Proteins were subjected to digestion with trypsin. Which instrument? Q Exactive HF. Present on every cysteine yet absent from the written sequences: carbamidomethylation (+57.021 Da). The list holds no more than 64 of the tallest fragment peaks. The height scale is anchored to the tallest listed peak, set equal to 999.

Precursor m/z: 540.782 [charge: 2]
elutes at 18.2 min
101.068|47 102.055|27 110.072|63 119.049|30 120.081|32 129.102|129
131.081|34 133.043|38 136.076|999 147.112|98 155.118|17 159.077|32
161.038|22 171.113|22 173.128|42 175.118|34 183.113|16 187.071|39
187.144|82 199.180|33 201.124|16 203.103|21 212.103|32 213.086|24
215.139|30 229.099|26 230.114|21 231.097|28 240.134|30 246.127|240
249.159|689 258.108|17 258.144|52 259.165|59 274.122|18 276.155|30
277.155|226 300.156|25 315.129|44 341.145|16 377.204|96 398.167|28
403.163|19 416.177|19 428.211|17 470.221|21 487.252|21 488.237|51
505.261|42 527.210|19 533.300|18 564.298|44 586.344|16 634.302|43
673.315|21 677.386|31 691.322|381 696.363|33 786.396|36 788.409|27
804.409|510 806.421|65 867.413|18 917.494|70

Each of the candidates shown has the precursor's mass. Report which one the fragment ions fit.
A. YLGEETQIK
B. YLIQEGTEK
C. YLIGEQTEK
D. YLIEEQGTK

YLIGEQTEK, candidate C.

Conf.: 0.99
Identified fragments: 136.08 immonium Y | 249.16 a2 | 804.41 y7 | 691.32 y6 | 277.16 b2 | 129.10 y1-H2O | 147.11 y1 | 377.20 y3 | 917.49 y8 | 258.14 y2-H2O | 488.24 y4-NH3 | 315.13 int GEQ | 634.30 y5 | 505.26 y4 | 187.07 int GE | 786.40 y7-H2O | 159.08 int GE-CO | 212.10 int QT-H2O | 276.16 y2 | 231.10 int TE | 102.06 immonium E | 300.16 int IGE | 213.09 int TE-H2O | 171.11 int IG | 203.10 int TE-CO | 673.32 y6-H2O | 230.11 int QT | 487.25 y4-H2O | 416.18 int GEQT | 428.21 int IGEQ | 258.11 int EQ